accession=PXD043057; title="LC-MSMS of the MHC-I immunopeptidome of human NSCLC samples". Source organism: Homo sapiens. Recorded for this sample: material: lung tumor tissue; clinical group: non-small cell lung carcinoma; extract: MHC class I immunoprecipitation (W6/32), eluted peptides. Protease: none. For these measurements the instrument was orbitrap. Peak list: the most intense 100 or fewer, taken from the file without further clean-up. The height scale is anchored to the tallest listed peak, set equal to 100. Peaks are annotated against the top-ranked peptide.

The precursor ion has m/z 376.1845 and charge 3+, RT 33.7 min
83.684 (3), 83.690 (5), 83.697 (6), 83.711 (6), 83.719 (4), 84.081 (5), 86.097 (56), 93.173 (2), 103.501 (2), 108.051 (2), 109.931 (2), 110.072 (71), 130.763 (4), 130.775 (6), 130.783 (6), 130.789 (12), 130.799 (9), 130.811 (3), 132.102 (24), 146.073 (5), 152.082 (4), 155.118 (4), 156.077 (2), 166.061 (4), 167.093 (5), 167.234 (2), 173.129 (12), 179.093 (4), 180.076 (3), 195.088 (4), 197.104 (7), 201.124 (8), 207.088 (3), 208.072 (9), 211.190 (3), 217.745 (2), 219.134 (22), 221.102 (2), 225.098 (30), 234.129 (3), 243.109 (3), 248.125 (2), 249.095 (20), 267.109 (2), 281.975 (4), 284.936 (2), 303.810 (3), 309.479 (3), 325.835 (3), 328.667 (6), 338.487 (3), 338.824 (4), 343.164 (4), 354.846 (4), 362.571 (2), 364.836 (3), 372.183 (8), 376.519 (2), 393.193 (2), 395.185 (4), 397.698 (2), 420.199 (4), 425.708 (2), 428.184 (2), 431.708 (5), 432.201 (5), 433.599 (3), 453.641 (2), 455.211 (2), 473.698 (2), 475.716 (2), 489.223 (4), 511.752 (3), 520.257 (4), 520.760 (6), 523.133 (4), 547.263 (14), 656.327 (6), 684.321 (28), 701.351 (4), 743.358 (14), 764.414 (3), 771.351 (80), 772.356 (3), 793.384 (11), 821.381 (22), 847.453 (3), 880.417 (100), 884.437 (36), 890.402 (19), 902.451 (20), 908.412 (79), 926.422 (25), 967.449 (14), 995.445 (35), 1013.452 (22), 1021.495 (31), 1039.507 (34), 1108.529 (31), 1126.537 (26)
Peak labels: imm(L/I) 86.097, imm(H) 110.072, y1 132.102, a2 197.104, y2-H2O 201.124, b2-H2O 207.088, y2 219.134, b2 225.098, b4^2+ 248.125, int(EH) 267.109, b8-H2O^2+ 489.223, y8^2+ 520.257, int(NRFE) 547.263, a6 743.358, b6 771.351, b6 isotope 772.356, a7 880.417, y7-H2O 884.437, b7-H2O 890.402, y7 902.451, b7 908.412, a8 967.449, b8 995.445, y8-H2O 1021.495, y8 1039.507, precursor 1126.537
Top hit: SHNRFEHSL
Posterior probability: 0.99
Modifications: none
Calculated mass: 1125.5316 Da
Precursor error: +0.1 ppm
Bonds covered: 6 of 8
Taxon: Homo sapiens
Observed mass: 1125.532 Da